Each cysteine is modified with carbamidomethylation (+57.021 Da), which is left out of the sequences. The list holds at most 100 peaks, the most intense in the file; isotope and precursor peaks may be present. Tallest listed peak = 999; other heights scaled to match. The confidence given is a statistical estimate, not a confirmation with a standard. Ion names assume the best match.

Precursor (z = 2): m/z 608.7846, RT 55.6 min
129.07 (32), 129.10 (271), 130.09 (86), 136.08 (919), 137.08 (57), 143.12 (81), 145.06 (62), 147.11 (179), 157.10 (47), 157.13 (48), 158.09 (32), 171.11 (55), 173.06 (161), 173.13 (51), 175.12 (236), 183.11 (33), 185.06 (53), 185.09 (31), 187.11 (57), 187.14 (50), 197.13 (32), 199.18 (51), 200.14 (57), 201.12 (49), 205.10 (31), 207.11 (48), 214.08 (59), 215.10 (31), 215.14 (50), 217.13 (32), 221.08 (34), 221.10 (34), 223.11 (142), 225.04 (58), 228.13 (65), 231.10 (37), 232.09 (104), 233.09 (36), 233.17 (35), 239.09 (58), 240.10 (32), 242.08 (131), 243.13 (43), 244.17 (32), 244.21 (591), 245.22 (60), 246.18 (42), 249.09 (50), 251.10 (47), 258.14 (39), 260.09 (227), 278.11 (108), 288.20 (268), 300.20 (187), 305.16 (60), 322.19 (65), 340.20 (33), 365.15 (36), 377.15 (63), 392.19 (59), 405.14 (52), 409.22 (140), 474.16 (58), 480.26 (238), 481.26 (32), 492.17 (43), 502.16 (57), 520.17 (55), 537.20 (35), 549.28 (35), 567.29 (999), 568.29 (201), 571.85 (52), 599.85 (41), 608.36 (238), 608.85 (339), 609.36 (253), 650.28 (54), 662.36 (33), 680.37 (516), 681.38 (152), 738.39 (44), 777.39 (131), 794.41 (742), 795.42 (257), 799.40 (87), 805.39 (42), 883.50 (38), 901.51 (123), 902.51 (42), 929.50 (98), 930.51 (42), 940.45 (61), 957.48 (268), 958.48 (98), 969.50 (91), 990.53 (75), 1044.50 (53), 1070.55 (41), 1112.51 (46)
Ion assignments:
y1 +R	175.12
y2 +F	322.19
y3 +S	409.22
y4 +A	480.26
y5 +S	567.29
y6 +L	680.37
y7 +N	794.41
y8 +Y	957.48
y9 +S	1044.50
b2 +DG	173.06
b3 +S	260.09
b5 +YN	537.20
b6 +L	650.28
y1-NH3	158.09
y2-NH3	305.16
y3-NH3	392.19
y5-H2O	549.28
y6-H2O	662.36
y7-NH3	777.39
y8-NH3	940.45
b3-H2O	242.08
b4-H2O	405.14
b5-NH3	520.17
a2	145.06
a3	232.09
LS-CO internal	173.13
LS-H2O internal	183.11
NL-CO internal	200.14
LS internal	201.12
SY-CO internal	223.11
NL internal	228.13
SY-H2O internal	233.09
SY internal	251.10
YN internal	278.11
SYN internal	365.15
imm Y	136.08
imm Y 13C	137.08
y4 13C	481.26
y5 13C	568.29
y6 13C	681.38
y7 13C	795.42
y8 13C	958.48
Match: DGSYNLSASFR (very high, 99%)
Elemental formula: C52H77N15O19 | Theoretical neutral mass: 1215.5520 Da | Precursor mass error: +2.2 ppm | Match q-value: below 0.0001 | From protein: 4-alpha-glucanotransferase (EHI_084680, C4M1J9) | Protein's organism: Entamoeba histolytica | Measured neutral mass: 1215.555 Da | Order taken from the database: D1-G2

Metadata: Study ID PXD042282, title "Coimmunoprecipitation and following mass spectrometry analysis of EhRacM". Organism(s): Entamoeba histolytica HM-1:IMSS. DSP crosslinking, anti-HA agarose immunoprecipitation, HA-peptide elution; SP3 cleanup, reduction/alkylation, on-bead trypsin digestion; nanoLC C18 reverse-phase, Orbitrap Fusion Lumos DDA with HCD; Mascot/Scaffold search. Sample details: strain: HM-1:IMSS; material: trophozoites; genotype: HA-EhRacM overexpression; treatment: DSP crosslinking; medium: BIS medium; extract: anti-HA co-immunoprecipitation eluate. The protease here was trypsin. Acquisition was done on Orbitrap Fusion Lumos.